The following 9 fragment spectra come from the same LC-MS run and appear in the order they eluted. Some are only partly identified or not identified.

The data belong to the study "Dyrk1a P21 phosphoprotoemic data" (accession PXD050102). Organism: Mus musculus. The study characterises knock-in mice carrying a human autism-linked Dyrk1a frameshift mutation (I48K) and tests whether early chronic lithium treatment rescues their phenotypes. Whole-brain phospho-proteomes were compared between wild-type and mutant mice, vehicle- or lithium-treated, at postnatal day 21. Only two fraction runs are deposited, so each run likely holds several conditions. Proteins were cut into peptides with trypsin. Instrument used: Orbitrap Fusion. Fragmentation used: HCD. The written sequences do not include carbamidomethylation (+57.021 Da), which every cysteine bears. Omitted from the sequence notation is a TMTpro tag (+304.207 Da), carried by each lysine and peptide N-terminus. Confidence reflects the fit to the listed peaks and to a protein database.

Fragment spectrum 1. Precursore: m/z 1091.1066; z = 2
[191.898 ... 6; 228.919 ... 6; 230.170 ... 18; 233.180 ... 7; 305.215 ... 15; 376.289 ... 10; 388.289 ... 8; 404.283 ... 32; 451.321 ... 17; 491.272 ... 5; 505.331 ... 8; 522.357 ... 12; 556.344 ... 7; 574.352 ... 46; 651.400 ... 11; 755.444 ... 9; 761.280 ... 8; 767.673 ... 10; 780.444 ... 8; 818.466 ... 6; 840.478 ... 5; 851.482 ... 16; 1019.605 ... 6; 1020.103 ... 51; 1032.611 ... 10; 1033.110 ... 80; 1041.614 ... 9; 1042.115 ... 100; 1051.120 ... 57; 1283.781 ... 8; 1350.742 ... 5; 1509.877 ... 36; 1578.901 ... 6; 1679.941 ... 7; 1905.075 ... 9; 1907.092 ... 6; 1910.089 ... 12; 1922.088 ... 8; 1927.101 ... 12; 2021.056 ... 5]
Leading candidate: VTS(ph)PEKAEEAK (0.99)
Backbone bonds with an ion: 9 of 10; From protein: cAMP-regulated phosphoprotein 19 (Arpp19, P56212); Observed mass: 2180.199 Da; Residues the ladder does not order: P4-E5
Assigned peaks:
m/z 305.215: whole tag
m/z 376.289: a1
m/z 404.283: b1
m/z 451.321: y1
m/z 505.331: b2
m/z 522.357: y2
m/z 574.352: b3-H3PO4
m/z 651.400: y3
m/z 755.444: y8(2+)
m/z 780.444: y4
m/z 840.478: y10-H3PO4(2+)
m/z 851.482: y5
m/z 1042.115: parent-H3PO4(2+)
m/z 1283.781: y6
m/z 1509.877: y8
m/z 1578.901: y9-H3PO4
m/z 1679.941: y10-H3PO4

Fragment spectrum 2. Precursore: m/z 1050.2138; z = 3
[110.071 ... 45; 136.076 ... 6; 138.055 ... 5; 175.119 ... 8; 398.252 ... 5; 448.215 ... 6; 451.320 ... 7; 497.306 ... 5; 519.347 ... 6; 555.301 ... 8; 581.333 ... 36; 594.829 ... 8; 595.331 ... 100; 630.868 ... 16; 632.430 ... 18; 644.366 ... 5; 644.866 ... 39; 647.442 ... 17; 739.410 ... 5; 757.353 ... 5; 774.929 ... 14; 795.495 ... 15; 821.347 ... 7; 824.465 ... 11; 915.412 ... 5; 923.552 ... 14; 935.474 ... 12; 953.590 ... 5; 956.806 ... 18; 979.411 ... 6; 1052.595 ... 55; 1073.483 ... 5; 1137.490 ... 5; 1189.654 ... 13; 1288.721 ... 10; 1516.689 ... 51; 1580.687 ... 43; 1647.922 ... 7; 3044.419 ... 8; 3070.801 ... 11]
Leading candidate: EKSPPDQSAVPNT(ph)PPST(ph)PVK (0.70) / EKSPPDQSAVPNT(ph)PPS(ph)TPVK (0.15)
These differ only in where the modification sits.
From protein: Alpha-adducin (Add1, Q9QYC0); Observed mass: 3147.620 Da
Assigned peaks for the first candidate:
m/z 451.320: y1
m/z 555.301: y7(2+)
m/z 647.442: y3
m/z 739.410: b8(2+)
m/z 774.929: b9(2+)
m/z 824.465: b10(2+)
m/z 953.590: b3
m/z 1647.922: b10

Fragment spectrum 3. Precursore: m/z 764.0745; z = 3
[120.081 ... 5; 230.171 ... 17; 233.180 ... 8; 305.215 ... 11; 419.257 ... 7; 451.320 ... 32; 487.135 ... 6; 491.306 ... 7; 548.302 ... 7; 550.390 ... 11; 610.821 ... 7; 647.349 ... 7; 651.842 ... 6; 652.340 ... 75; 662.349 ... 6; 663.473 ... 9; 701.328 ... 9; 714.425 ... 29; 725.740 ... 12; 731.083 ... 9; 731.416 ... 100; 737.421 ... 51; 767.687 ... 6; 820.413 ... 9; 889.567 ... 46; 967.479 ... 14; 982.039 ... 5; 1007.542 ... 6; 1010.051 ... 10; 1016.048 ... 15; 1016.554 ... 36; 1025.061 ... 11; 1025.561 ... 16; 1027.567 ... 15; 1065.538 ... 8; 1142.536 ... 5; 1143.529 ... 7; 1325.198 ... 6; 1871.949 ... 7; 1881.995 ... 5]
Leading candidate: NENASFPRT(ph)PELVK (0.99)
Backbone bonds with an ion: 10 of 13; From protein: Reticulon-4 (Rtn4, Q99P72); Observed mass: 2289.202 Da; Residues the ladder does not order: A4-S5, P7-R8, P10-E11
Assigned peaks:
m/z 120.081: imm F
m/z 305.215: whole tag
m/z 419.257: b1
m/z 451.320: y1
m/z 548.302: b2
m/z 550.390: y2
m/z 610.821: b8(2+)
m/z 652.340: b9-H3PO4(2+)
m/z 662.349: b3
m/z 663.473: y3
m/z 701.328: b9(2+)
m/z 731.416: parent-H3PO4(3+)
m/z 820.413: b5
m/z 889.567: y5
m/z 967.479: b6
m/z 1871.949: y13

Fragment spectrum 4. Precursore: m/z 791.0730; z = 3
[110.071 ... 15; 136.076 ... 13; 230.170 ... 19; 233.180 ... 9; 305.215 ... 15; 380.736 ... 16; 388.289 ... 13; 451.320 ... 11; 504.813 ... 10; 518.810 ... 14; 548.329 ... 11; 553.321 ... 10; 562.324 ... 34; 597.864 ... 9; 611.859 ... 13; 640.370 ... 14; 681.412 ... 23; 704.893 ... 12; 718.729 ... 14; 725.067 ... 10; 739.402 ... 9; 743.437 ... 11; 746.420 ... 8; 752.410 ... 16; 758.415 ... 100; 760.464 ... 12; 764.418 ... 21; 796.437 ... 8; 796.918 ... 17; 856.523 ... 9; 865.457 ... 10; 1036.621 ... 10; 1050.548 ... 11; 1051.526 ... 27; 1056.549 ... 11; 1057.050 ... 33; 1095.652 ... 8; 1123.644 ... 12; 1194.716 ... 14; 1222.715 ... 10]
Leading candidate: RLGELYSVGES(ph)DKET (0.99)
Backbone bonds with an ion: 8 of 14; From protein: Cadherin-8 (Cdh8, P97291); Observed mass: 2370.197 Da; Residues the ladder does not order: R1-E4, L5-Y6, K13-T15
Assigned peaks:
m/z 136.076: imm Y
m/z 305.215: whole tag
m/z 380.736: b4(2+)
m/z 518.810: b6(2+)
m/z 553.321: b7-H2O(2+)
m/z 562.324: b7(2+)
m/z 611.859: b8(2+)
m/z 640.370: b9(2+)
m/z 681.412: y3
m/z 704.893: b10(2+)
m/z 739.402: b11-H3PO4(2+)
m/z 743.437: b4-NH3
m/z 758.415: parent-H3PO4(3+)
m/z 760.464: b4
m/z 796.437: y4
m/z 796.918: b12-H3PO4(2+)
m/z 856.523: b5-NH3
m/z 865.457: y5-H3PO4
m/z 1036.621: b6
m/z 1051.526: y7-H3PO4
m/z 1095.652: a7
m/z 1123.644: b7
m/z 1194.716: a8
m/z 1222.715: b8

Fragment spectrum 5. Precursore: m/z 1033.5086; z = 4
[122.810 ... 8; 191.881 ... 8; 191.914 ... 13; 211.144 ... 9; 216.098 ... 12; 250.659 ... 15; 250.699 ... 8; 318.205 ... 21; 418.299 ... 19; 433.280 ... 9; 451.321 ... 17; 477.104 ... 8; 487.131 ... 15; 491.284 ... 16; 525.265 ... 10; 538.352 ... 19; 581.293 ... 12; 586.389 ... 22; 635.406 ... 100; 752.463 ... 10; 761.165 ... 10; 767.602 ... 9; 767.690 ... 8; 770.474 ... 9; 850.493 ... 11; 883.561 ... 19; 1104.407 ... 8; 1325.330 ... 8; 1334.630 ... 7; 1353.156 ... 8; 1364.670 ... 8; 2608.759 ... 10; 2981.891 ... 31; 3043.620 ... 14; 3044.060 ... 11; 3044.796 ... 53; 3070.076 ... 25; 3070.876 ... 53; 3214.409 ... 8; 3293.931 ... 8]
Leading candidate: EM(ox)PGSNIESS(ph)PEVEERPAVLSALDQSQSQPSK (0.30) / EM(ox)PGSNIES(ph)SPEVEERPAVLSALDQSQSQPSK (0.10) / EM(ox)PGSNIESSPEVEERPAVLSALDQS(ph)QSQPSK (0.05) / EM(ox)PGSNIESSPEVEERPAVLS(ph)ALDQSQSQPSK (0.05)
These differ only in where the modification sits.
Observed mass: 4130.005 Da
Assigned peaks for the first candidate:
m/z 318.205: y3(2+)
m/z 451.321: y1
m/z 538.352: y2
m/z 581.293: b2
m/z 635.406: y3
m/z 850.493: y5
m/z 1334.630: b10-H3PO4

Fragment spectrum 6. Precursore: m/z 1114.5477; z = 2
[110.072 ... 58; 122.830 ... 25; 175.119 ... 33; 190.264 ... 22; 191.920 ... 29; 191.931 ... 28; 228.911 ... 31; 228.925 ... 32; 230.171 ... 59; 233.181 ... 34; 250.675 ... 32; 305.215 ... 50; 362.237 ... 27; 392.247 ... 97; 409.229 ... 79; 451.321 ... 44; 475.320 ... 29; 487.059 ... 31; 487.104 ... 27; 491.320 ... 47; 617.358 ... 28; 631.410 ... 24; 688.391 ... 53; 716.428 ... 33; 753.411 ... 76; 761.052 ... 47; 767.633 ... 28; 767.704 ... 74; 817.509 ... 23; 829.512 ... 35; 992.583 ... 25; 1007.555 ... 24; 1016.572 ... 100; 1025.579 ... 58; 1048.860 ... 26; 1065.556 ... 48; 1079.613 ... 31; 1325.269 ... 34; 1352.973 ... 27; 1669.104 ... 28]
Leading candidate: SPQVLYSPVS(ph)PLS(ph)PHR (0.99)
Backbone bonds with an ion: 8 of 15; From protein: Protein bassoon (Bsn, O88737); Observed mass: 2227.081 Da; Residues the ladder does not order: P2-Q3, P8-S13, P14-H15
Assigned peaks:
m/z 110.072: imm H
m/z 175.119: y1
m/z 305.215: whole tag
m/z 392.247: b1
m/z 409.229: y3
m/z 617.358: b3
m/z 688.391: y6-H3PO4
m/z 716.428: b4
m/z 829.512: b5
m/z 992.583: b6
m/z 1065.556: parent-H3PO4(2+)
m/z 1079.613: b7

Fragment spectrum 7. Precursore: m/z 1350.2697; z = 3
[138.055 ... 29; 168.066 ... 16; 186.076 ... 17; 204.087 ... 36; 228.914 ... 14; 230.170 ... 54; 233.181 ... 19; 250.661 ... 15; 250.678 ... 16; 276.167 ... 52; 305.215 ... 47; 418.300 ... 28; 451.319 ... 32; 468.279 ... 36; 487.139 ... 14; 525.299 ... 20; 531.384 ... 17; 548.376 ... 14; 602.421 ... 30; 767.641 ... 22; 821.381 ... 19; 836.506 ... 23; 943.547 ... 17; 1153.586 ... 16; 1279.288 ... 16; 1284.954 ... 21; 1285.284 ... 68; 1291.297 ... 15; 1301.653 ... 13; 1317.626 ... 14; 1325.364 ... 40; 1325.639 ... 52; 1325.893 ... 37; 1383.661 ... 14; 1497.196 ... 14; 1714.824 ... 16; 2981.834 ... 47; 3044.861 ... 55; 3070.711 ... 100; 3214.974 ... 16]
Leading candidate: LLAPEDVKQS(ph)PDEFCHS(ph)DFEDASQGSDTR (0.85)
Backbone bonds with an ion: 6 of 28; From protein: BTB/POZ domain-containing protein KCTD16 (Kctd16, Q5DTY9); Observed mass: 4047.787 Da; Residues the ladder does not order: P4-D6, V7-D21, A22-D27, T28-R29
Assigned peaks:
m/z 276.167: y2
m/z 305.215: whole tag
m/z 418.300: b1
m/z 531.384: b2
m/z 602.421: b3
m/z 821.381: y8
m/z 836.506: b10-H3PO4(2+)
m/z 943.547: b6

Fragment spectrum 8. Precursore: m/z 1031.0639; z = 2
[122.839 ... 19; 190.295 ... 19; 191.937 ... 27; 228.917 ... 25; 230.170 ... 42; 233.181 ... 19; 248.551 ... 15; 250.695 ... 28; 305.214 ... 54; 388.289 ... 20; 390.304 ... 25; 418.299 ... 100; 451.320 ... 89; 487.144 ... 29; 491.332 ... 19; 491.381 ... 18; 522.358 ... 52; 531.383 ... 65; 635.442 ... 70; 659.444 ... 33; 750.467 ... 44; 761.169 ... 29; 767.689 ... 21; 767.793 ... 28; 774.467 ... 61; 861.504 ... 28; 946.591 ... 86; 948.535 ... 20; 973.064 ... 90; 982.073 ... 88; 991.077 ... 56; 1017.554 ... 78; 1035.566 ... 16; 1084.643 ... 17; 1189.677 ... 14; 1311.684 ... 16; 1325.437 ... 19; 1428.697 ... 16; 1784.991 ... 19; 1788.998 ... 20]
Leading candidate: LLQDSSS(ph)PVDLAK (0.98)
Backbone bonds with an ion: 11 of 12; From protein: Nuclear receptor coactivator 2 (Ncoa2, Q61026); Observed mass: 2060.113 Da; Residues the ladder does not order: P8-V9
Assigned peaks:
m/z 305.214: whole tag
m/z 390.304: a1
m/z 418.299: b1
m/z 451.320: y1
m/z 522.358: y2
m/z 531.383: b2
m/z 635.442: y3
m/z 659.444: b3
m/z 750.467: y4
m/z 774.467: b4
m/z 861.504: b5
m/z 946.591: y6
m/z 948.535: b6
m/z 982.073: parent-H3PO4(2+)
m/z 1017.554: b7-H3PO4
m/z 1189.677: y9-H3PO4

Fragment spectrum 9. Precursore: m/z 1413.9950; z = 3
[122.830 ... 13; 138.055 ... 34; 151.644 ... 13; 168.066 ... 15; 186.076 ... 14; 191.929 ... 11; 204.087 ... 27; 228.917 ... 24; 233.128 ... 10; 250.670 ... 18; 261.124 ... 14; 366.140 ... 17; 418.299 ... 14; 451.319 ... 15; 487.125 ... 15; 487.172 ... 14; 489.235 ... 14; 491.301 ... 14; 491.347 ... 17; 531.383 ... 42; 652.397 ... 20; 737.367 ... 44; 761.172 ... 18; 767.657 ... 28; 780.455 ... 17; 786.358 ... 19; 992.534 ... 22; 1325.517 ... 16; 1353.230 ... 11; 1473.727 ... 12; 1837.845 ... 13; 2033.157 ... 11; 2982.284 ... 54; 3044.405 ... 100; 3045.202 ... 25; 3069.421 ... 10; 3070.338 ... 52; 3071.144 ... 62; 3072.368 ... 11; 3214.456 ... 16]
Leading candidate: LIPLDEECAM(ox)DETPYVETLEPGGSGGS(ph)PDGAGGSK (0.50) / LIPLDEECAM(ox)DETPYVETLEPGGS(ph)GGSPDGAGGSK (0.10)
These differ only in where the modification sits.
Observed mass: 4238.963 Da
Assigned peaks for the first candidate:
m/z 418.299: b1
m/z 451.319: y1
m/z 489.235: internal-PYVE
m/z 531.383: b2
m/z 652.397: y4
m/z 737.367: y15-H3PO4(2+)
m/z 780.455: y6
m/z 786.358: y15(2+)
m/z 992.534: y8
m/z 1473.727: y15-H3PO4
m/z 1837.845: b13